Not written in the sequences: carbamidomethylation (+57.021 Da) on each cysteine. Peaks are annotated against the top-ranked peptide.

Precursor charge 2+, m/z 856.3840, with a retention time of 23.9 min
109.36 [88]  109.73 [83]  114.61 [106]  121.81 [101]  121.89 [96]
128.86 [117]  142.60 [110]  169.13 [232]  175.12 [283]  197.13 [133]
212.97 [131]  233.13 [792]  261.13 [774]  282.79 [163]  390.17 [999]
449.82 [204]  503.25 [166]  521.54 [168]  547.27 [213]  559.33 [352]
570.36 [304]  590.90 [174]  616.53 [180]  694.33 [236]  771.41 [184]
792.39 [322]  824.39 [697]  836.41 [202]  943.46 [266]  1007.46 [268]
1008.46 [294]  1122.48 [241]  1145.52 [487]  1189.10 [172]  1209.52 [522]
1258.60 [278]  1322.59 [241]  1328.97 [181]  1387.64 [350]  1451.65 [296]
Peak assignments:
  175.12 y1
  197.13 b2-CH4SO
  233.13 a2
  261.13 b2
  390.17 b3
  503.25 b4
  559.33 y5
  771.41 y7-CH4SO
  824.39 prec-CH4SO^2
  943.46 y9-CH4SO
  1007.46 y9
  1008.46 y9 isotope
  1122.48 y10
  1145.52 y11-CH4SO
  1209.52 y11
  1258.60 y12-CH4SO
  1322.59 y12
  1387.64 y13-CH4SO
  1451.65 y13
Top candidate: M[+15.9949]IEISDGDM[+15.9949]EGAQKR
Probability correct: 99%
Chemical formula: C67H114N20O28S2 | Calculated monoisotopic mass: 1710.7553 Da | Error: -1.1 ppm | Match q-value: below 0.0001 | Precursor neutral mass: 1710.753 Da | Order not shown by the fragments: M1-I2, G7-E10, G11-K14

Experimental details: Sample from Prevotella intermedia ATCC 25611 = DSM 20706. Sample conditions: strain: ATCC 25611. Digestion was done with trypsin. Acquisition was done on Orbitrap Fusion Lumos.